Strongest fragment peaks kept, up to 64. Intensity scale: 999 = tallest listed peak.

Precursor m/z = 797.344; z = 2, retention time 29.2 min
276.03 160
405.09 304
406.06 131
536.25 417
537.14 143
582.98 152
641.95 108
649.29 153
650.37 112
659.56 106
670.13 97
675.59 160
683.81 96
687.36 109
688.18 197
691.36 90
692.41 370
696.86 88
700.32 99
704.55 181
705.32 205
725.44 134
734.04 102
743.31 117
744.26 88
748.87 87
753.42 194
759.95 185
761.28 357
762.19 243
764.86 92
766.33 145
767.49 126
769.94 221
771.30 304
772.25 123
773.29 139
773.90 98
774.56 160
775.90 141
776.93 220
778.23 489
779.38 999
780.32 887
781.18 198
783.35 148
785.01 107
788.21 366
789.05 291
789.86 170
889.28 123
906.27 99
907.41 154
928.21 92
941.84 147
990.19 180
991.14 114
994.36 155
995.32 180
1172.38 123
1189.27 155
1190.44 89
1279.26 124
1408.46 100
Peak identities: 276.03 y2; 405.09 y3; 536.25 y4; 649.29 y5; 778.23 y6; 907.41 y7; 994.36 y8; 1279.26 y11; 1408.46 y12; 687.36 b7; 1189.27 b11; 761.28 y6-NH3; 889.28 y7-H2O; 582.98 b6-NH3; 670.13 b7-NH3; 928.21 b9-NH3; 1172.38 b11-NH3; 788.21 parent-H2O^2+; 537.14 y4 isotope; 1190.44 b11 isotope
Assignment: GQEGNNSEELMETR
Assignment confidence: firm, 99%
Calculated mass: 1592.6737 Da
Explained intensity: 32%
Cleavages seen: 9 of 13
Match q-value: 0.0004
Precursor neutral mass: 1592.673 Da

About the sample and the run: Proteins were proteolysed with trypsin. Acquired with CID fragmentation. Fragment masses are of low resolution, good to about 0.5 m/z.